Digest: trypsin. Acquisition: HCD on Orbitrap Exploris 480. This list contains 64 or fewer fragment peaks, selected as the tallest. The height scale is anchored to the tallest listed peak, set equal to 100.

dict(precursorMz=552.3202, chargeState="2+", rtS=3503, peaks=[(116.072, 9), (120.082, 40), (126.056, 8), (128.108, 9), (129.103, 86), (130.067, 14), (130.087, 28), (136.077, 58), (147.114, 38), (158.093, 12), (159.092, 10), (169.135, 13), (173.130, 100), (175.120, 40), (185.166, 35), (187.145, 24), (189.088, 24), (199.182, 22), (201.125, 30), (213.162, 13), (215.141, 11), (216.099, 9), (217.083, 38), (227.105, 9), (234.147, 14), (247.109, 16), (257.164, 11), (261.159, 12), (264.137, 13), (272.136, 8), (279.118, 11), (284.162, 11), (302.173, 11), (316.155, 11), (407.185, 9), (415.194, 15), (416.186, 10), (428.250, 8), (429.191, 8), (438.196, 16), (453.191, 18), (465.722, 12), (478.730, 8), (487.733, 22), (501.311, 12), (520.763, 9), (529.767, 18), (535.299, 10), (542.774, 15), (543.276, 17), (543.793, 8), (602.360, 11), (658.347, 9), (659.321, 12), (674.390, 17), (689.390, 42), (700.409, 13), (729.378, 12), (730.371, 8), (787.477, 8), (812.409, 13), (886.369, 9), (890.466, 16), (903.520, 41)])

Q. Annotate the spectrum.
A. a2 = 173.130, y1-H2O = 129.103, y7 = 689.390, y9 = 903.520, y1 = 147.114, b2 = 201.125, y1-NH3 = 130.087, y2 = 234.147, y5 = 501.311, y6 = 602.360, b3 = 302.173, b3-H2O = 284.162

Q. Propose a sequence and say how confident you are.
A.
1) TVTISTGPISK (0.99)

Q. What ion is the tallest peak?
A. The peak at m/z 173.130 comes from a2, that is, the first 2 residues (TV), charge 1+, minus CO.

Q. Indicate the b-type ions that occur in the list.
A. b2 and b3.

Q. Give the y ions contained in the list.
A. y1, y2, y5, y6, y7 and y9.

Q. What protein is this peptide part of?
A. 30K protein 13 (692790, Q2PQU4), residues 125 to 135; the same sequence is also encoded elsewhere (other genes: 1).